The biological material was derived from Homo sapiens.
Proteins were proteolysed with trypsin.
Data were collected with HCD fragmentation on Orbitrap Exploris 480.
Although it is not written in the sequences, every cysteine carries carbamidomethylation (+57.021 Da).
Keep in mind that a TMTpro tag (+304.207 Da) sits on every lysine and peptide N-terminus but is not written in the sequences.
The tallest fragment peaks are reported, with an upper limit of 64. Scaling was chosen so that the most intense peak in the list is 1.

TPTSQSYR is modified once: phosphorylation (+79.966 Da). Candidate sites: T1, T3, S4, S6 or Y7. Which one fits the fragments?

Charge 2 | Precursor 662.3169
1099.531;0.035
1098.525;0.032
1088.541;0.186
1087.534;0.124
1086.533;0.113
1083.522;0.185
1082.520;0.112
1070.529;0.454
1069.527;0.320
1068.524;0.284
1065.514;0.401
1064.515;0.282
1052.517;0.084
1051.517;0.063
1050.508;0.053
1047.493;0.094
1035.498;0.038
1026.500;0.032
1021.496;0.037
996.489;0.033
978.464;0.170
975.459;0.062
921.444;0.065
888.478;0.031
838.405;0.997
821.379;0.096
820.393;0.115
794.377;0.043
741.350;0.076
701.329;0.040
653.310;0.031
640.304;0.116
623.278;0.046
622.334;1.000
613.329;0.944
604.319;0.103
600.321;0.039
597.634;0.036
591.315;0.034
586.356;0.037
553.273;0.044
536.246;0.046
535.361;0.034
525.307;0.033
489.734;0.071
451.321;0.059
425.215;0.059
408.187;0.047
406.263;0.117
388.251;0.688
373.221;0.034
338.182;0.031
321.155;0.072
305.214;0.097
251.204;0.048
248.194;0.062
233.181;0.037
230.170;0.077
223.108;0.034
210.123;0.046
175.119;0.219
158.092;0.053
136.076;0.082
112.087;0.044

A fit to y6 at 741.350 and y7 at 838.405 is obtained with T1 and not with T3. y5 at 640.304, y6 at 741.350 and y7 at 838.405 can be matched with the modification on T1, but not with it on S4. The signal assigned to y5 at 640.304, y6 at 741.350 and y7 at 838.405 is compatible with T1 and not with S6. Answer: T1 (T[Phospho]PTSQSYR).

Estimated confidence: very high, 99%
What each peak is: 112.087: immonium R-NH3, 136.076: immonium Y, 158.092: y1-NH3, 175.119: y1, 305.214: intact tag, 321.155: y2-NH3, 338.182: y2, 408.187: y3-NH3, 425.215: y3, 536.246: y4-NH3, 553.273: y4, 586.356: b3-H3PO4, 613.329: precursor-H3PO4^2+, 623.278: y5-NH3, 640.304: y5, 653.310: precursor-H2O^2+, 741.350: y6, 820.393: y7-H2O, 821.379: y7-NH3, 838.405: y7, 888.478: b6-H3PO4